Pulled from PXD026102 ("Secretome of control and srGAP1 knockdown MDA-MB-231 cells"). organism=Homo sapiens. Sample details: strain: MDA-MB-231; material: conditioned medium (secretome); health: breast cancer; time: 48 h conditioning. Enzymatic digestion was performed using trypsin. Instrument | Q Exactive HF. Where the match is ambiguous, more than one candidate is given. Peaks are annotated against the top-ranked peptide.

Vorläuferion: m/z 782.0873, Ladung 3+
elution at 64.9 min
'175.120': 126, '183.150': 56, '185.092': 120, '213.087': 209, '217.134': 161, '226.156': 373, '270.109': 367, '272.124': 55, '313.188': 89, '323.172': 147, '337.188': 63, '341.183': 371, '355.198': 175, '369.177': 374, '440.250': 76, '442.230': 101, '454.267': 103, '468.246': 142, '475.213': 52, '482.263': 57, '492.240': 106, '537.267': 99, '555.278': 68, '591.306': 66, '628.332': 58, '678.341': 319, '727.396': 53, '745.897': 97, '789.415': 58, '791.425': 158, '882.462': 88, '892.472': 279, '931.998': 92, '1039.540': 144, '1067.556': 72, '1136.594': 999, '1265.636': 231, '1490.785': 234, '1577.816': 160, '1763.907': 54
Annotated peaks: 175.120 = y1 +R | 492.240 = y3 +WM | 591.306 = y4 +V | 678.341 = y5 +S | 791.425 = y6 +I | 892.472 = y7 +T | 1039.540 = y8 +F | 1136.594 = y9 +P | 1265.636 = y10 +E | 1490.785 = y12 +PK | 745.897 = y12^2 | 1577.816 = y13 +S | 789.415 = y13^2 | 1763.907 = y15 +SV | 882.462 = y15^2 | 931.998 = y16^2 +V | 1067.556 = y19^2 +DGV | 482.263 = b5 | 475.213 = y3-17 | 183.150 = a2 | 454.267 = a5 | 185.092 = SP internal | 213.087 = PD internal | 226.156 = PK internal | 270.109 = PDG internal | 272.124 = DGV internal | 313.188 = SPK internal | 337.188 = PKE-18 internal | 355.198 = PKE internal | 369.177 = PDGV internal | 442.230 = SPKE internal | 468.246 = PDGVV internal | 555.278 = PDGVVS internal
Putative IDs:
#1 IPDGVVSVSPKEPFTISVWMR 99%
Modifications: none
Chemical formula: C108H170N26O30S
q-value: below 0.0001
Source protein: Calsyntenin-1 (CLSTN1, O94985)
Location: 373-393
Organism: Homo sapiens
Neutral mass: 2343.240 Da